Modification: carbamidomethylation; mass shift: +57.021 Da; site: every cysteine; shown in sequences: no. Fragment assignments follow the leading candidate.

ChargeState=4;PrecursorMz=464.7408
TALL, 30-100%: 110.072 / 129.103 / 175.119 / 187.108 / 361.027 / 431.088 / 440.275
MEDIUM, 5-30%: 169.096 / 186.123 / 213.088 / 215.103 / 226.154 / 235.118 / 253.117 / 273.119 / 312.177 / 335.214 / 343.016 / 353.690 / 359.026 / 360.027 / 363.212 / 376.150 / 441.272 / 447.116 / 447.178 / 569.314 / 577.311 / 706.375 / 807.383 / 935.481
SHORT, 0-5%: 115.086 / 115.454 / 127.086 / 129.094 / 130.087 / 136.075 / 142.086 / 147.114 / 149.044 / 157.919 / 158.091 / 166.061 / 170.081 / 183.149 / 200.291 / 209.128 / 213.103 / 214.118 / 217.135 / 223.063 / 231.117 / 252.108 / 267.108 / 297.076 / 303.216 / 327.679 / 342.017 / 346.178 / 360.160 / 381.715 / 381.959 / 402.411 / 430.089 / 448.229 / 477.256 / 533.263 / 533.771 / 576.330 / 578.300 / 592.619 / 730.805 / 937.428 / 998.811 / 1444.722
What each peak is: 147.114 (y1 +K), 303.216 (y2 +R), 440.275 (y3 +H), 569.314 (y4 +E), 706.375 (y5 +H), 353.690 (y5^2), 533.263 (y8^2 +MID), 215.103 (b2 +DV), 577.311 (b5 +KPH), 346.178 (b6^2 +N), 129.103 (y1-H2O), 130.087 (y1-NH3), 187.108 (a2), 360.160 (int MID), 363.212 (int KPH), 448.229 (int PHNV), 477.256 (int KPHN), 110.072 (H immonium)
Rank 1: DVKPHNVMIDHEHRK via the M+1 peak (confidence 90%)
Formula: C79H127N27O23S
Theoretical neutral mass: 1853.9319 Da
Bonds covered: 9 of 14

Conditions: The analysed material came from Homo sapiens. Peptides were produced with trypsin as the protease. The peptide ions were fragmented by HCD.